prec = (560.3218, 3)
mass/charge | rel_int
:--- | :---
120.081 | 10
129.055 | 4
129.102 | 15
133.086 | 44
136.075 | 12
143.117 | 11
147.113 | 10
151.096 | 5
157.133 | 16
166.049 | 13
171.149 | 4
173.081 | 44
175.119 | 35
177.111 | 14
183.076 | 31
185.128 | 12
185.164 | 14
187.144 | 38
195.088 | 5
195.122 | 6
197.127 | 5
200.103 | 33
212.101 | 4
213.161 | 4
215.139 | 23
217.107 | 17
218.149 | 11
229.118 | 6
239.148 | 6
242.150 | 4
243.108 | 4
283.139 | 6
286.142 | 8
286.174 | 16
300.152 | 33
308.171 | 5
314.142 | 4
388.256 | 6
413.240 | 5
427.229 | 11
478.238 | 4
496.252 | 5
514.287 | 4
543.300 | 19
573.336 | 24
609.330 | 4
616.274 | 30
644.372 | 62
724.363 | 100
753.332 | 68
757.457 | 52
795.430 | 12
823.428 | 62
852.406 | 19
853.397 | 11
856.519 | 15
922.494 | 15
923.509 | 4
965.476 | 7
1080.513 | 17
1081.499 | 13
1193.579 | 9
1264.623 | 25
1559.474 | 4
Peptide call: HGITSLDVVIANAGIAK 99%
Monoisotopic mass: 1677.9414 Da
Precursor error: +1.3 ppm
Cleavages seen: 12 of 16
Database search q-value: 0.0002
Neutral mass: 1677.944 Da
Stretches of unproven order: H1-G2, T4-S5, N12-A13, G14-I15
Labelled peaks: 724.363 = b7, 823.428 = b8, 644.372 = y7, 757.457 = y8, 573.336 = y6, 922.494 = b9, 129.102 = y1-18, 856.519 = y9, 795.430 = a8, 218.149 = y2, 147.113 = y1, 388.256 = y4, 496.252 = b5, 308.171 = b3, 195.088 = b2, 242.150 = int. AGI, 609.330 = b6, 478.238 = b5-18, 243.108 = int. NAG

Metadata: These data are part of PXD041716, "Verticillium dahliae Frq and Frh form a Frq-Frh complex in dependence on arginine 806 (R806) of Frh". Species: Verticillium dahliae JR2. Conditions of this sample: strain: JR2; material: mycelium; medium: simulated xylem medium; time: 2 days; extract: GFP pull-down eluate. Peptides were generated by digestion with trypsin. Instrument: Q Exactive HF. Processing: isotope clusters collapsed and converted to charge 1; other peaks left as measured.